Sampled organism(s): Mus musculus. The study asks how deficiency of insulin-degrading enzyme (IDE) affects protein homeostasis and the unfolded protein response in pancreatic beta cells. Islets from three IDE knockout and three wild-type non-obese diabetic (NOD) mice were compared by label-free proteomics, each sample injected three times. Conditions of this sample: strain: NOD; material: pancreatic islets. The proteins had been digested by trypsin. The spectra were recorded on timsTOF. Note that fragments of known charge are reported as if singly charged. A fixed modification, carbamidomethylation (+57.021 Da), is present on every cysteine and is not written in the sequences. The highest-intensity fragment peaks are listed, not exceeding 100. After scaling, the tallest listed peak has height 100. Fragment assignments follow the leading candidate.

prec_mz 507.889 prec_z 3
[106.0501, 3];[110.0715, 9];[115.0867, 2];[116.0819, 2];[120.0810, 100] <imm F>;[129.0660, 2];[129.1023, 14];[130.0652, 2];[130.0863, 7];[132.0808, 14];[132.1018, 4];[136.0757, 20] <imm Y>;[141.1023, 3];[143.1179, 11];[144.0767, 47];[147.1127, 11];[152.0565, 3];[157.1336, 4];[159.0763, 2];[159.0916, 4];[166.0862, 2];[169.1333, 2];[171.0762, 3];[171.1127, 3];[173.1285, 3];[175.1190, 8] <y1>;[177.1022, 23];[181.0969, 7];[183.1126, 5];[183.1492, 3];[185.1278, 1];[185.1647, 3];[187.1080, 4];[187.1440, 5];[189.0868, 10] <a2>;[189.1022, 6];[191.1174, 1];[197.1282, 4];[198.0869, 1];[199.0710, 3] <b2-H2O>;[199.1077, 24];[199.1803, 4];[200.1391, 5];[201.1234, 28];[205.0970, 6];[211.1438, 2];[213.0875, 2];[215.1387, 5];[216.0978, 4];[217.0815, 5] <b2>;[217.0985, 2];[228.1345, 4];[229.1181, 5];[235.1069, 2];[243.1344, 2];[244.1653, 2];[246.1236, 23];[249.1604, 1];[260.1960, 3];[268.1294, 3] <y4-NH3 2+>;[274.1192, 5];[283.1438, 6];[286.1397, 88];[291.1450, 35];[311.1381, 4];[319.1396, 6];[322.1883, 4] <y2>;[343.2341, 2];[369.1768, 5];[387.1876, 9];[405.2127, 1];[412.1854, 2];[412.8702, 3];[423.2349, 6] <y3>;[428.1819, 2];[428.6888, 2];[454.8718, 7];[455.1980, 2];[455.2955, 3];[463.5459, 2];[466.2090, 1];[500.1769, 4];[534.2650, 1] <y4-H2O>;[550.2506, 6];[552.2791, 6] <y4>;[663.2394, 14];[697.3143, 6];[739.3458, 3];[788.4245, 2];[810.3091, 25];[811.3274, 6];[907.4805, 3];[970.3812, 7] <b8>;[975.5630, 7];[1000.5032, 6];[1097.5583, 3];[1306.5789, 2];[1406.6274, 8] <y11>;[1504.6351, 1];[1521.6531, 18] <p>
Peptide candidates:
1) DTINPLYDETFR, carrying a calcium ion in place of two protons (+37.947 Da) at an undetermined site - 0.45
Measured neutral mass: 1520.645 Da